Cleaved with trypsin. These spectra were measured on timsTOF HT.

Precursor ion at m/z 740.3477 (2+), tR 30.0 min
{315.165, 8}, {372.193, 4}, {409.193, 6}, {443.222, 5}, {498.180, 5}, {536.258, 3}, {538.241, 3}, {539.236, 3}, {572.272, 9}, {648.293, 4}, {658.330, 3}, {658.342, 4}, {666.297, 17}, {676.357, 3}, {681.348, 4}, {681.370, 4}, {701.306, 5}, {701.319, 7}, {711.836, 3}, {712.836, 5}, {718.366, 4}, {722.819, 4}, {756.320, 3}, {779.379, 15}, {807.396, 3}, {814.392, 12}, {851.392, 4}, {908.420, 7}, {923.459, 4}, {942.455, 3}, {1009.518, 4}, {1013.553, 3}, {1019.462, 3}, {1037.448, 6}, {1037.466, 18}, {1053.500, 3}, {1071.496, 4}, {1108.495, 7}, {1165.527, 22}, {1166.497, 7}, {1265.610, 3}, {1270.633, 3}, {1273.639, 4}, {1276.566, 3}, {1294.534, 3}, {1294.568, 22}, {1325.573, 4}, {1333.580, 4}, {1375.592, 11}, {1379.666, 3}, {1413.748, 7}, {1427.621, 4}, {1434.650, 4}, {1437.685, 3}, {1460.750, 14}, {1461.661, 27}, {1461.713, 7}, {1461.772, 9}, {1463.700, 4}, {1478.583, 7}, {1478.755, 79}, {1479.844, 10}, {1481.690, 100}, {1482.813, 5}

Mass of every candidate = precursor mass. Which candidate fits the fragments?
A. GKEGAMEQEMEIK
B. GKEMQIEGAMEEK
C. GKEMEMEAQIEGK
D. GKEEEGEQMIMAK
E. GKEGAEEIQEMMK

E
A count of matched b and y ions gives 9 for A, 6 for B, 6 for C, 5 for D and 20 for E.

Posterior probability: 99%
Matched peaks:
315.165 b3
372.193 b4
409.193 y3
443.222 b5
536.258 b10++
538.241 y4
572.272 b6
648.293 y5-H2O
666.297 y5
701.306 b7
711.836 y12++
779.379 y6
814.392 b8
908.420 y7
942.455 b9
1019.462 y8-H2O
1037.466 y8
1053.500 b10-H2O
1071.496 b10
1108.495 y9
1165.527 y10
1276.566 y11-H2O
1294.568 y11
1333.580 b12